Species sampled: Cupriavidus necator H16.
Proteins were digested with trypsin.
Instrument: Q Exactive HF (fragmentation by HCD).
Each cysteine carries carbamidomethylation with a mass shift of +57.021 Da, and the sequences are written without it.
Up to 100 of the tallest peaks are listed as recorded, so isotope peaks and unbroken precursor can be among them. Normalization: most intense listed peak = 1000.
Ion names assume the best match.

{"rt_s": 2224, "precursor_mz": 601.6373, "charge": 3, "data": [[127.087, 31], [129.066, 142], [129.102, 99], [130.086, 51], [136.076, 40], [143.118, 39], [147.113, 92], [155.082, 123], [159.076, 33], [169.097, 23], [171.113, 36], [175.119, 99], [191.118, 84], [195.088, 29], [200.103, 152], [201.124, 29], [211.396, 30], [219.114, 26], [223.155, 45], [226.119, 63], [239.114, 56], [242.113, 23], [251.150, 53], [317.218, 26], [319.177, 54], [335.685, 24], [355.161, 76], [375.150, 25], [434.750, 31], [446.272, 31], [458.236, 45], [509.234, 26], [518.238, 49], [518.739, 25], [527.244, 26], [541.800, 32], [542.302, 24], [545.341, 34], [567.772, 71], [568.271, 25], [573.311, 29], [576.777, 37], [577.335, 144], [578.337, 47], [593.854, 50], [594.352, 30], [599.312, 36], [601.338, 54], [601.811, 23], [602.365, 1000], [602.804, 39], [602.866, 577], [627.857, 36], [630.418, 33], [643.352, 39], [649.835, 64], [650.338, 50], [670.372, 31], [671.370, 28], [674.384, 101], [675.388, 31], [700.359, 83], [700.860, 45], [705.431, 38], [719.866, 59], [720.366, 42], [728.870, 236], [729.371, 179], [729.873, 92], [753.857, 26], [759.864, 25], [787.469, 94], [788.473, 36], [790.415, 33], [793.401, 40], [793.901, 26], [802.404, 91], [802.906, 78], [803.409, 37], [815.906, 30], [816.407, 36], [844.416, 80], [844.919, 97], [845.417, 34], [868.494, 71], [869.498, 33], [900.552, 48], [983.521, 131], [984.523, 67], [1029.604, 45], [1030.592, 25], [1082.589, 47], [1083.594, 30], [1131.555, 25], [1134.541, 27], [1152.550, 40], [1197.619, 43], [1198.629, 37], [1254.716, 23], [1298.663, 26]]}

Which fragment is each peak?
b2 (129.066), y1-18 (129.102), y1-17 (130.086), Imm-Y (136.076), y1 (147.113), b3 (200.103), y3 (317.218), internal-GTTD (375.150), y7^2 (434.750), y9^2 (541.800), y9^2 iso1 (542.302), y5 (577.335), y5 iso1 (578.337), y10^2 (599.312), y11^2 (649.835), y11^2 iso1 (650.338), y12^2 (700.359), y12^2 iso1 (700.860), y6 (705.431), y13-18^2 (719.866), y13-18^2 iso1 (720.366), y13^2 (728.870), y13^2 iso1 (729.371), y13^2 iso2 (729.873), y14-18^2 (793.401), y14-18^2 iso1 (793.901), y14^2 (802.404), y14^2 iso1 (802.906), y14^2 iso2 (803.409), y7 (868.494), y7 iso1 (869.498), y8 (983.521), y8 iso1 (984.523), y9 (1082.589), y9 iso1 (1083.594), y10 (1197.619), y10 iso1 (1198.629), y11 (1298.663)

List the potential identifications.
- AGAFGTTDVDYKPYGIK 99%

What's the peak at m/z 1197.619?
The annotation at m/z 1197.619 is y10, which stands for the last 10 residues (DVDYKPYGIK), charge 1+.

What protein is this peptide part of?
Flp pilus assembly protein secretin CpaC (cpaC3, Q0KCZ6), residues 297 to 313 (not unique: other genes encoding it, 1).

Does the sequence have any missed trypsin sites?
Missed cleavages: none.